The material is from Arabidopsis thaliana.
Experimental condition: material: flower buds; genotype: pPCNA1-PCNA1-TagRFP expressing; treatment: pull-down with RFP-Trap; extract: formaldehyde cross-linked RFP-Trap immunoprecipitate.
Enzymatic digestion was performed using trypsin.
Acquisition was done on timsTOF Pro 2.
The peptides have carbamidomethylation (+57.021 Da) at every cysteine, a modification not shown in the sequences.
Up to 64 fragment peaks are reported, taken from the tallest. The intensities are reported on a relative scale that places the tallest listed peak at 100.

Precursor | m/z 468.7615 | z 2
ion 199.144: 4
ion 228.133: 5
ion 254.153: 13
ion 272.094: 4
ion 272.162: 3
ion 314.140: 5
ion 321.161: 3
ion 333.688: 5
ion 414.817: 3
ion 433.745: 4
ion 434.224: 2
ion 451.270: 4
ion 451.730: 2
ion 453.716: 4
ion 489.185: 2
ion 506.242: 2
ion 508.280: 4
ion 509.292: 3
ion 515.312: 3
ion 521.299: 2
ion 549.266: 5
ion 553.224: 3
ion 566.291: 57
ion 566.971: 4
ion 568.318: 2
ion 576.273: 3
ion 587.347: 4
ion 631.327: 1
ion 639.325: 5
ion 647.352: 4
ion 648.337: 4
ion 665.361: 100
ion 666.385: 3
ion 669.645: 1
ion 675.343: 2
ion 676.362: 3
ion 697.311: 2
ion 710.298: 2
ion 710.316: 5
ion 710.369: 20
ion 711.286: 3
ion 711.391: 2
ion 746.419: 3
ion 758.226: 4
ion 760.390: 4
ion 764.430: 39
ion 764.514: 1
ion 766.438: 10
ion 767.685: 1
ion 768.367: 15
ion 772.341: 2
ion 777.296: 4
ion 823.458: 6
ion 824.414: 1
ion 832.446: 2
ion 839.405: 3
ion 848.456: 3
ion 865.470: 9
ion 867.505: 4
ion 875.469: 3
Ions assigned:
m/z 199.14: internal VV
m/z 254.15: b3-18
m/z 272.16: b3
m/z 321.16: y2-17
m/z 451.27: y3
m/z 549.27: y4-17
m/z 566.29: y4
m/z 647.35: y5-18
m/z 648.34: y5-17
m/z 665.36: y5
m/z 746.42: y6-18
m/z 764.43: y6
m/z 848.46: y7-17
m/z 865.47: y7
Best hit: ATVVDLYR, almost certain, 99%
Formula: C42H69N11O13
Monoisotopic mass: 935.5076 Da
Explained intensity: 59%
Bonds covered: 5 of 7
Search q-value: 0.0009
Observed mass: 935.508 Da
Peptide ends: one end was not made by the enzyme